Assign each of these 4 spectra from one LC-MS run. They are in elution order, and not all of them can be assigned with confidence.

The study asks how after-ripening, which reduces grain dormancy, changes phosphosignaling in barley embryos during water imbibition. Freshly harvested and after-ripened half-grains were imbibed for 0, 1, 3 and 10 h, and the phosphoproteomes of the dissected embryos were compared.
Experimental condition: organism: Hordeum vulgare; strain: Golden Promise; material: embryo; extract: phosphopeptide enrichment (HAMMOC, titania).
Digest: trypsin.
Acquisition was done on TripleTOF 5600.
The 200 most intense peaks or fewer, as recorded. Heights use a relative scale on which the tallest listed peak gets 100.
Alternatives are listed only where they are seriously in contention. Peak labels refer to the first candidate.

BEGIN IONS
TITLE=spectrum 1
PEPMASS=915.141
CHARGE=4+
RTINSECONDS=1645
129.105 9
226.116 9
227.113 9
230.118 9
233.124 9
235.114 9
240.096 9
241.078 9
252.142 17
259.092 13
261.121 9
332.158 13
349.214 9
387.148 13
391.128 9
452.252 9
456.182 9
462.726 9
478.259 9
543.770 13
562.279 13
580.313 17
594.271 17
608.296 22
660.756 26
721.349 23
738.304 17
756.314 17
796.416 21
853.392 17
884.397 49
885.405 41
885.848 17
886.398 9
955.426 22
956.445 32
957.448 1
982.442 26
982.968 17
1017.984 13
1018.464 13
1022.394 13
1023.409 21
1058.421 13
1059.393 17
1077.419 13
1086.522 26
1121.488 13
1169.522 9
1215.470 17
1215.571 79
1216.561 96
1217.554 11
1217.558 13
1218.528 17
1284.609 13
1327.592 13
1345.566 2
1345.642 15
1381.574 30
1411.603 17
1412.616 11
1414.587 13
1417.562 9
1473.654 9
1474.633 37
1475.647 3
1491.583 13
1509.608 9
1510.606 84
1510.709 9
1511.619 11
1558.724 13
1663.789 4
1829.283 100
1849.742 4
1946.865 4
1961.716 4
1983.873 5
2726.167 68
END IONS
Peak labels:
543.770	y9^2
660.756	b12^2
982.442	y17^2
1017.984	y18^2
1058.421	b10
1086.522	y9
1169.522	y21^2
1218.528	y22-NH3^2
1284.609	y11
1946.865	y17-NH3
Top hit: AKHDSDSDSDFDSSEATSAPRS[+79.9663]PTPLEEEVDQK
ID confidence: 0.35
Next best: AKHDSDSDSDFDSSEATS[+79.9663]APRSPTPLEEEVDQK [0.10]; AKHDSDSDSDFDSSEATSAPRSPT[+79.9663]PLEEEVDQK [0.05]; anything else [0.50]

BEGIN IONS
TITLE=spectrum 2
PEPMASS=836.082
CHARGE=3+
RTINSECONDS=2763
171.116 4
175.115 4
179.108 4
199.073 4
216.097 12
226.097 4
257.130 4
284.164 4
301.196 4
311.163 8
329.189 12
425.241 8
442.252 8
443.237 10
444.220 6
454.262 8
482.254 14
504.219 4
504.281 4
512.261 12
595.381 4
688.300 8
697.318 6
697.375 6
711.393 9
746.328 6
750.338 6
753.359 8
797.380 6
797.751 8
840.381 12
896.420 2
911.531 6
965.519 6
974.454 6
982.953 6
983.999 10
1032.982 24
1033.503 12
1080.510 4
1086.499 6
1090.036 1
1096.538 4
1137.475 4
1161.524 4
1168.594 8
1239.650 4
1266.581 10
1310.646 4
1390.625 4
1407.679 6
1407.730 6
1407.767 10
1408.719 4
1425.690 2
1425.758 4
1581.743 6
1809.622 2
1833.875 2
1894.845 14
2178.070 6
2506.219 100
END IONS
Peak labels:
175.115	y1
199.073	b2-NH3
216.097	b2
425.241	b4-NH3
443.237	y4
482.254	b5-NH3
512.261	y5-H3PO4
711.393	y7-H3PO4
753.359	y15^2
840.381	y17^2
983.999	y21-H3PO4^2
1032.982	y21^2
1080.510	y10
1168.594	y12-H3PO4
1239.650	y13-H3PO4
1266.581	y12
1390.625	y14-H2O
1407.730	y15-H3PO4
1894.845	y19
2178.070	y22
2506.219	parent
Top hit: QSLIGISQSSPAAGEALSAKS[+79.9663]PNGR
ID confidence: 0.99
Mods: phosphorylation on S21
Bonds covered: 10 of 24

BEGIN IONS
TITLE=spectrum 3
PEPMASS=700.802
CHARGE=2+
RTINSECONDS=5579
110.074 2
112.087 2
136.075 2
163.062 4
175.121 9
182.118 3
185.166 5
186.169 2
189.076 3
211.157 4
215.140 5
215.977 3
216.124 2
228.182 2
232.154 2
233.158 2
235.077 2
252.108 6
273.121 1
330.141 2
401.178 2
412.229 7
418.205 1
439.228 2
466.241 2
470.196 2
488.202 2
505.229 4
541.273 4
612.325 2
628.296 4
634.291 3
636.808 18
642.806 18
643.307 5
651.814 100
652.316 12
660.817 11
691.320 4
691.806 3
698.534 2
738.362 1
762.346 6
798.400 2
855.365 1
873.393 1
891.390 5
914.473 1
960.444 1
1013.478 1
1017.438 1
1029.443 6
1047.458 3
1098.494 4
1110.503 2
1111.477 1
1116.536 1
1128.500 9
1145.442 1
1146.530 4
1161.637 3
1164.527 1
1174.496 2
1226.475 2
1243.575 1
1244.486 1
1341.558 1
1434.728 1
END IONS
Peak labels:
112.087	imm(R-NH3)
175.121	y1
228.182	a2
273.121	y2-NH3
330.141	y3-NH3
401.178	y4-NH3
412.229	b4-H3PO4
418.205	y4
488.202	y5-NH3
505.229	y5
541.273	b5-H3PO4
651.814	parent-H3PO4^2
652.316	parent-H3PO4^2 M+1
691.320	y6
691.806	parent-H2O^2
762.346	y7
798.400	b7-H3PO4
873.393	y8-H2O
891.390	y8
1013.478	b10-H3PO4
1047.458	y10-H3PO4
1111.477	b10
1128.500	b11-H3PO4
1145.442	y10
1146.530	y11-H3PO4
1226.475	b11
1244.486	y11
Top hit: RVSS[+79.9663]EAWSAGDR
ID confidence: 0.85
Next best: RVS[+79.9663]SEAWSAGDR [0.15]
Mods: phosphorylation on S4
Bonds covered: 9 of 11

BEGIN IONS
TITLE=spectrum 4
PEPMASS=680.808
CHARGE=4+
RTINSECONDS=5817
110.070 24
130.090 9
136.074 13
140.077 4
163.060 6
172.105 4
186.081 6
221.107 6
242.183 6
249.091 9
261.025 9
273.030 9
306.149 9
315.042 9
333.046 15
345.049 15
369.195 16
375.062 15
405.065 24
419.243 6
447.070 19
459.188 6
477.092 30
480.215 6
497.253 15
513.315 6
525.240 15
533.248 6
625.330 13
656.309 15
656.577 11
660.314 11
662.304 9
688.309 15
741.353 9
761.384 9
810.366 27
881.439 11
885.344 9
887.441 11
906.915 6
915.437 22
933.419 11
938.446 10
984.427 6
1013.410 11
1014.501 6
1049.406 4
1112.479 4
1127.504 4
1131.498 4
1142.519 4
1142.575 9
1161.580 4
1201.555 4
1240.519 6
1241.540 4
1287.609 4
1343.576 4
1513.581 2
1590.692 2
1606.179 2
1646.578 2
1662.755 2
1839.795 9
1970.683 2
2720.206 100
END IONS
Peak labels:
110.070	imm(H)
136.074	imm(Y)
369.195	y3
497.253	y4
525.240	b5-H3PO4
656.309	parent-H3PO4^4
688.309	b6-H3PO4
810.366	b14^2
881.439	y8
885.344	b7
906.915	b17-H3PO4^2
915.437	b8-H3PO4
938.446	y9
984.427	b18^2
1013.410	b8
1014.501	b9-H3PO4
1112.479	b9
1127.504	b21-H3PO4^2
1142.575	b10-H3PO4
1240.519	b10
1839.795	b16
2720.206	parent
Top hit: [+42.0106]-AERGS[+79.9663]YVQVQHGGQYGAGQQQHGR
ID confidence: 0.99
Mods: acetylation on the N-terminus and phosphorylation on S5
Bonds covered: 10 of 23